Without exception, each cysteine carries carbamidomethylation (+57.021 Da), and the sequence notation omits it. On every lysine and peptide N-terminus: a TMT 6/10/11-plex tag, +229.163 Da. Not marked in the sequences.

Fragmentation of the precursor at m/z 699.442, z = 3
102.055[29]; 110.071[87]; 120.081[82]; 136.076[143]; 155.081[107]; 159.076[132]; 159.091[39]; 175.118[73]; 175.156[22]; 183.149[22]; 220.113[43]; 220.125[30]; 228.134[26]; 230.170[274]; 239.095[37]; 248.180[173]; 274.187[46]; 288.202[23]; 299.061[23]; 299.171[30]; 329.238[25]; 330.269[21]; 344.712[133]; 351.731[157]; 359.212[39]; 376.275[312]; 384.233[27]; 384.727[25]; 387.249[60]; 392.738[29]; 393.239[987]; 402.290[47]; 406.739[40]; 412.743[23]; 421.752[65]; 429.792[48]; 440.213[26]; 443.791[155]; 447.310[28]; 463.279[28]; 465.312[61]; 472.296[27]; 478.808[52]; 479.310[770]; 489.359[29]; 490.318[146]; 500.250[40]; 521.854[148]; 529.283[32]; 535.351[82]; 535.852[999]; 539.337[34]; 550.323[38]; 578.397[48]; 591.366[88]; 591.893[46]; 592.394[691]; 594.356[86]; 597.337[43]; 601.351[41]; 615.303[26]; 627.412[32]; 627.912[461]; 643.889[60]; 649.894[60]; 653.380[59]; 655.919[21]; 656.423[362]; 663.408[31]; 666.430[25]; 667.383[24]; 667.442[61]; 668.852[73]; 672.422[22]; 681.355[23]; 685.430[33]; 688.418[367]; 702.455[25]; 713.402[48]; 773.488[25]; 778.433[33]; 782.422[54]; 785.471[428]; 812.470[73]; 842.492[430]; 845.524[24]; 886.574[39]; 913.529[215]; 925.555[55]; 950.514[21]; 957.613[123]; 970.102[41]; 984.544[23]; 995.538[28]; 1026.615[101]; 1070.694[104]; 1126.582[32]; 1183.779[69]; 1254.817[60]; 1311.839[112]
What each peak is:
376.28,y1
490.32,y2
591.37,y3
688.42,y4
344.71,y4^2
785.47,y5
393.24,y5^2
842.49,y6
421.75,y6^2
913.53,y7
1026.62,y8
702.46,b2
351.73,b2^2
773.49,b3
387.25,b3^2
886.57,b4
443.79,b4^2
957.61,b5
479.31,b5^2
1070.69,b6
535.85,b6^2
1183.78,b7
592.39,b7^2
1254.82,b8
627.91,b8^2
1311.84,b9
656.42,b9^2
384.23,y5-H2O^2
384.73,y5-NH3^2
412.74,y6-H2O^2
685.43,b2-NH3
155.08,int(GP)
230.17,cleaved tag
Match: KDALAILAGPPTNK - 99%
Modifications: only the fixed ones; Elemental formula: C87[13C]12H169N20[15N]3O25; Explained intensity: 72%; Neutral mass: 2095.304 Da; Residues whose order the peaks leave open: K1-D2

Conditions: Organism(s): Oceanidesulfovibrio marinus. Recorded for this sample: run type: fraction series; strain: CS1; material: cells. Digestion: trypsin. Which instrument and fragmentation? Q Exactive Plus and HCD.